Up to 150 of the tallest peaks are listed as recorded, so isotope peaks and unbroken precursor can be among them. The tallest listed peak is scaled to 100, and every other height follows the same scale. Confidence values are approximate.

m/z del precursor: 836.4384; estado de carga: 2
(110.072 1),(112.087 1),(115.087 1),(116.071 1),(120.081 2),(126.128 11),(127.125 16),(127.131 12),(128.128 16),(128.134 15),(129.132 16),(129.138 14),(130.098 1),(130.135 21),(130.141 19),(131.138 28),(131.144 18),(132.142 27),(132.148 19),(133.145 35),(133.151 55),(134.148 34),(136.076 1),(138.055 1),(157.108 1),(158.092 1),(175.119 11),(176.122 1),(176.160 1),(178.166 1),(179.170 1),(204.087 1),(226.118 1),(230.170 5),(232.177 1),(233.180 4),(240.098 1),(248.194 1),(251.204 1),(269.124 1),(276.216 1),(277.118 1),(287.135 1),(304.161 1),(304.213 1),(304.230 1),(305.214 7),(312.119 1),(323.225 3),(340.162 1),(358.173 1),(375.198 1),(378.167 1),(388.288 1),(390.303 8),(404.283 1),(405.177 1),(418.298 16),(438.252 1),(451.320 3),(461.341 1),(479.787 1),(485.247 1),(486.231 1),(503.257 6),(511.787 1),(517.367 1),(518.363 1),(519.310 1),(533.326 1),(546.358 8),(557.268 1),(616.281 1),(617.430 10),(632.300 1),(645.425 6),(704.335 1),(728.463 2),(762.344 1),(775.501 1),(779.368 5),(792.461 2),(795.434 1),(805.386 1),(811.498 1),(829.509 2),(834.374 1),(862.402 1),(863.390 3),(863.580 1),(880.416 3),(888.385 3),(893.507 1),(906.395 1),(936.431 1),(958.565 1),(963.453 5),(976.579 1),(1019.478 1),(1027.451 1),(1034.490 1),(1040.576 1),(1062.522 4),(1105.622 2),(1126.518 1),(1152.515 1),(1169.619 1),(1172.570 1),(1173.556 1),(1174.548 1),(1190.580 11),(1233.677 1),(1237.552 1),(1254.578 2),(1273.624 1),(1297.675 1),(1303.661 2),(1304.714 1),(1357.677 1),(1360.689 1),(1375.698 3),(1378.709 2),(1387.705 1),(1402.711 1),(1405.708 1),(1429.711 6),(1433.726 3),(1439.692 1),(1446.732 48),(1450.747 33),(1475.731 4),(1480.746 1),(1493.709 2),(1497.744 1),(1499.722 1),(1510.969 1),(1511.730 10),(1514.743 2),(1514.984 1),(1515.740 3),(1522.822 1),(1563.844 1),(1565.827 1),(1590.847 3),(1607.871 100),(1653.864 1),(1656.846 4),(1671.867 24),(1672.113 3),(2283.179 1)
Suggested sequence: (tmtpro)-IQVM(ox)TFEQAER
P(correct): 0.99
Lower-ranked matches: n/a
PTMs: a TMTpro tag on the N-terminus and oxidation on M4
Chemical formula: C66[13C]7H119N17[15N]2O23S
Share of listed intensity explained: 64%
Bond coverage: 10 of 10
Source protein: Catalase (CAT, A0A9F2WGG4)
Protein's organism: Python bivittatus
Order not fixed by the main ion series: none
What each peak is:
112.087: Imm-R-NH3
120.081: Imm-F
126.128: reporter
127.125: reporter
127.131: reporter
128.128: reporter
128.134: reporter
129.132: reporter
129.138: reporter
130.135: reporter
130.141: reporter
131.138: reporter
131.144: reporter
132.142: reporter
132.148: reporter
133.145: reporter
133.151: reporter
134.148: reporter
157.108: y1-H2O
158.092: y1-NH3
175.119: y1
176.122: y1 isotope
287.135: y2-NH3
304.161: y2
305.214: cleaved tag
358.173: y3-NH3
375.198: y3
378.167: TFE internal
390.303: a1
405.177: FEQ internal
418.298: b1
485.247: y4-H2O
486.231: y4-NH3
503.257: y4
518.363: a2
546.358: b2
617.430: a3
632.300: y5
645.425: b3
728.463: b4-CH4SO
762.344: y6-NH3
779.368: y6
792.461: b4
829.509: b5-CH4SO
862.402: y7-H2O
863.390: y7-NH3
880.416: y7
893.507: b5
963.453: y8-CH4SO
976.579: b6-CH4SO
1027.451: y8
1040.576: b6
1062.522: y9-CH4SO
1105.622: b7-CH4SO
1126.518: y9
1169.619: b7
1190.580: y10-CH4SO
1233.677: b8-CH4SO
1237.552: y10-NH3
1254.578: y10
1297.675: b8
1304.714: b9-CH4SO
1671.867: precursor

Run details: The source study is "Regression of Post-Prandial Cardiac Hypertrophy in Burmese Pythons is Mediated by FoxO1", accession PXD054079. The sample under study is from Python bivittatus. Conditions of this sample: material: heart ventricle tissue; mixed: pooled feeding timepoints (TMT multiplex). Proteolysis was carried out with trypsin. Instrument | Q Exactive HF-X. These are deconvoluted peaks, so an ion of higher charge, the precursor included, can appear at its 1+ m/z.